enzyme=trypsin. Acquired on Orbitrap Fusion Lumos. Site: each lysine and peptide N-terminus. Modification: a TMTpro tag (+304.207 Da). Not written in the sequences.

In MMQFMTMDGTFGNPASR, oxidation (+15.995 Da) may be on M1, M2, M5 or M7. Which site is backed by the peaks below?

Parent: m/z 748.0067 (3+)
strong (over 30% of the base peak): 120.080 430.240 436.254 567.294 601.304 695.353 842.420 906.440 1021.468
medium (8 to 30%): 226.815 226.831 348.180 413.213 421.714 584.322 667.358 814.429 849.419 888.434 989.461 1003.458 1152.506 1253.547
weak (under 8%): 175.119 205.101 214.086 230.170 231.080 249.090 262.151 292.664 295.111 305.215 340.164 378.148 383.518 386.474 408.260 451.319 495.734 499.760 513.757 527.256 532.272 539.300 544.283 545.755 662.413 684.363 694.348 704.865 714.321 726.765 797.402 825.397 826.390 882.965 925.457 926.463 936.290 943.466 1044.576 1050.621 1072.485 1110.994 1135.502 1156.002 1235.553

Modification at M5 explains b5 at 989.461, y11 at 1152.506 and y12 at 1253.547; modification at M7 does not. b2 at 567.294, b3 at 695.353 and b4 at 842.420 can be explained by M5 but not by M2. Putting the modification on M5 matches b2 at 567.294, b3 at 695.353 and b4 at 842.420; putting it on M1 does not. The site is M5, and the peptide is written MMQFM(+15.99)TMDGTFGNPASR.

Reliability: 99%
Assigned peaks: {"120.080": "immonium F", "175.119": "y1", "231.080": "int(M(+15.99)T-H2O)", "249.090": "int(M(+15.99)T)", "262.151": "y2", "295.111": "int(FM(+15.99))", "305.215": "cleaved tag", "340.164": "int(GNPA)", "408.260": "a1", "413.213": "y4-NH3", "430.240": "y4", "436.254": "b1", "527.256": "y5-NH3", "539.300": "a2", "544.283": "y5", "567.294": "b2", "601.304": "y6", "667.358": "a3", "695.353": "b3", "814.429": "a4", "825.397": "b4-NH3", "842.420": "b4", "849.419": "y8", "888.434": "y9-H2O", "906.440": "y9", "925.457": "b5-CH4SO", "926.463": "b5-CH4SO isotope", "989.461": "b5", "1003.458": "y10-H2O", "1021.468": "y10", "1072.485": "b6-H2O", "1152.506": "y11", "1235.553": "y12-H2O", "1253.547": "y12"}